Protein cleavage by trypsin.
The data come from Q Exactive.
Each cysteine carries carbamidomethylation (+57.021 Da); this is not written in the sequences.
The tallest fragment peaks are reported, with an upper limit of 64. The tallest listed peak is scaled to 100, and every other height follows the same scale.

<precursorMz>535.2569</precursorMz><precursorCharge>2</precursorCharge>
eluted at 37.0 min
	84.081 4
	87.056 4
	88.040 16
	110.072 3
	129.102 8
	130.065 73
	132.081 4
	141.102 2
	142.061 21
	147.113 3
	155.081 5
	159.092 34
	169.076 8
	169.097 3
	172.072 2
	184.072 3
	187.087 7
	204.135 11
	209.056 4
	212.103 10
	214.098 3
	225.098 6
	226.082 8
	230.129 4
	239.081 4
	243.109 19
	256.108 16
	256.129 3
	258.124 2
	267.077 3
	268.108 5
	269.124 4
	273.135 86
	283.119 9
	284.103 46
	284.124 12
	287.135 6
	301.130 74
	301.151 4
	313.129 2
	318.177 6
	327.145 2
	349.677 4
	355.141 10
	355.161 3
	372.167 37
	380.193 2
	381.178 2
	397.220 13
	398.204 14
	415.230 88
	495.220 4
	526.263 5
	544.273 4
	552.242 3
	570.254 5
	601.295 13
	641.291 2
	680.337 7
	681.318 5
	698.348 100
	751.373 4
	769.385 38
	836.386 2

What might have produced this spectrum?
{"NWAPGEPNGK": "99%"}

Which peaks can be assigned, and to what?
{"y1": 147.113, "y2": 204.135, "y3": 318.177, "y4": 415.230, "y5": 544.273, "y6": 601.295, "y6++": 301.151, "y7": 698.348, "y7++": 349.677, "y8": 769.385, "b2": 301.130, "b3": 372.167, "y1-H2O": 129.102, "y4-H2O": 397.220, "y4-NH3": 398.204, "y5-H2O": 526.263, "y7-H2O": 680.337, "y7-NH3": 681.318, "y8-H2O": 751.373, "b2-H2O": 283.119, "b2-NH3": 284.103, "b3-NH3": 355.141, "a1": 87.056, "a2": 273.135, "internal-AP-CO": 141.102, "internal-PG": 155.081, "internal-AP": 169.097, "internal-NG": 172.072, "internal-PN": 212.103, "internal-WA-CO": 230.129, "internal-WA": 258.124, "internal-PNG": 269.124, "internal-PGE": 284.124, "internal-APGE": 355.161, "internal-PGEP": 381.178, "internal-PGEPN": 495.220, "internal-PGEPNG": 552.242, "imm. K-NH3": 84.081, "imm. W": 159.092}

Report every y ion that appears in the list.
y1, y2, y3, y4, y5, y6, y7 and y8.

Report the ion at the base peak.
At m/z 698.348 the ion is y7, which denotes the last 7 residues (PGEPNGK), charge 1+.

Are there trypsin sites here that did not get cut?
No site was missed.